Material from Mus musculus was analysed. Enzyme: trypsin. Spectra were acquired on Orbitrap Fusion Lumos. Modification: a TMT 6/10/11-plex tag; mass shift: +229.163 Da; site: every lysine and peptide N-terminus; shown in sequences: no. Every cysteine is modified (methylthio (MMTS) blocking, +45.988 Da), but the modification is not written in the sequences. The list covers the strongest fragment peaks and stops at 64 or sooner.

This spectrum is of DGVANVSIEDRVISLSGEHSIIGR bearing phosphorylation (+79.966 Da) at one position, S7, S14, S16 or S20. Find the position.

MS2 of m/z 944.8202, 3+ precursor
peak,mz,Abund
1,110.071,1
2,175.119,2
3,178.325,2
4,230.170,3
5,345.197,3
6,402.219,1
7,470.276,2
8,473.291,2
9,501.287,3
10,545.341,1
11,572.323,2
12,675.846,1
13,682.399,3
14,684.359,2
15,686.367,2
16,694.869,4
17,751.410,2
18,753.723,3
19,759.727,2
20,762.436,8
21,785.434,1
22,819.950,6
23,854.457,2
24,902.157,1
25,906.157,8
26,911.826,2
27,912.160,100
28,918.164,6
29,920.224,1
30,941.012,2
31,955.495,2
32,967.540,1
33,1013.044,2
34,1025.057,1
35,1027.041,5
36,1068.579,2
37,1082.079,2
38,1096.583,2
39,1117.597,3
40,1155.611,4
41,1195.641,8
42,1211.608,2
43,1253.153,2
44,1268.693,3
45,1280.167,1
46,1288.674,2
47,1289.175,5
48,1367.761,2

The answer is S7, corresponding to DGVANVS(+79.97)IEDRVISLSGEHSIIGR. Supporting ion data: y14^2 at 762.436, y15^2 at 819.950 and y11 at 1155.611. Fit: S7, not S14. The fragment evidence, y14^2 at 762.436, y15^2 at 819.950 and y11 at 1155.611, agrees with S7 but not with S16. Judged by y14^2 at 762.436, y15^2 at 819.950 and y11 at 1155.611, the fit is to S7 and not to S20.

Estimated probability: 0.99
Ion assignments: y1 +R 175.119, y5 545.341, y6 +H 682.399, y9 +SGE 955.495, y10 +L 1068.579, y11 +S 1155.611, y12 +I 1268.693, y13 +V 1367.761, y14^2 +R 762.436, y15^2 +D 819.950, y17^2 +IE 941.012, b1 +D 345.197, b2 +G 402.219, b3 +V 501.287, b4 +A 572.323, b5 +N 686.367, b6 +V 785.434, y19-H3PO4^2 1025.057, y20-H3PO4^2 1082.079, y21-H3PO4^2 1117.597, b7-H3PO4 854.457, b8-H3PO4 967.540, b9-H3PO4 1096.583, b10-H3PO4 1211.608, b11-H3PO4^2 684.359, b18-H3PO4^2 1027.041, a3 473.291, prec-H3PO4^3 912.160, Imm-H 110.071, cleaved tag 230.170